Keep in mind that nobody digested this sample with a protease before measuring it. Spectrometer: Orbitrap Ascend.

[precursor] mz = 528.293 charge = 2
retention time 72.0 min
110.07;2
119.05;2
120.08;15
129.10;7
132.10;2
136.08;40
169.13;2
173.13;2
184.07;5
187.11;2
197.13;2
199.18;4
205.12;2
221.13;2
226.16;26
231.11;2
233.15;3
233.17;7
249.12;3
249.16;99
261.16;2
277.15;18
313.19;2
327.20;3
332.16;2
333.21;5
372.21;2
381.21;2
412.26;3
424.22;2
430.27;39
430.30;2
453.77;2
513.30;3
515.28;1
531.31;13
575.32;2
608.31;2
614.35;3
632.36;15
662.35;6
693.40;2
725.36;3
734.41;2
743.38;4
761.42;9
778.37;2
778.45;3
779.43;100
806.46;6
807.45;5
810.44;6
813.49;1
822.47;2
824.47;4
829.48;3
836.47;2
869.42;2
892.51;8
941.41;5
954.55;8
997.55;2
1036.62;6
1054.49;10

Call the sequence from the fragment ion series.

Neutral precursor mass: 1054.571 Da, from m/z 528.293 at charge 2+.

y-ion ladder, read starting at the C-terminus, from H2O plus a proton (19.018):
y2 205.12: +186.10 = maybe S + V; order not shown
y3 333.21: +128.09 = K
y4 430.27: +97.06 = P
y5 531.31: +101.04 = T
y6 632.36: +101.05 = T
y7 779.43: +147.07 = F
y8 892.51: +113.08 = L/I
From the final y ion to the whole peptide (MH+): 163.07 = Y

b ladder, starting at 1.007 for a proton, read from the N-terminus:
b2 277.15: +276.14 = maybe L/I + Y; order not shown
b3 424.22: +147.07 = F

Partial sequence: YLFTTPK(186.10 Da). Mass does not tell L from I, so L stands for either.

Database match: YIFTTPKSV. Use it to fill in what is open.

186.10 Da is SV, whose residues add up to 186.100.
Its calculated mass is 1054.570 Da, and the precursor gives 1054.571.

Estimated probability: 0.99
Peak identities:
205.12,y2+
333.21,y3+
430.27,y4+
531.31,y5+
632.36,y6+
779.43,y7+
892.51,y8+
277.15,b2+
424.22,b3+
187.11,y2-H2O+
412.26,y4-H2O+
513.30,y5-H2O+
614.35,y6-H2O+
761.42,y7-H2O+
381.21,y7-H2O++
608.31,b5-H2O+
249.16,a2+
221.13,int FT-CO
226.16,int PK
231.11,int FT-H2O
233.17,int IF-CO
249.12,int FT
261.16,int IF
313.19,int PKS
327.20,int TPK
120.08,immonium F
136.08,immonium Y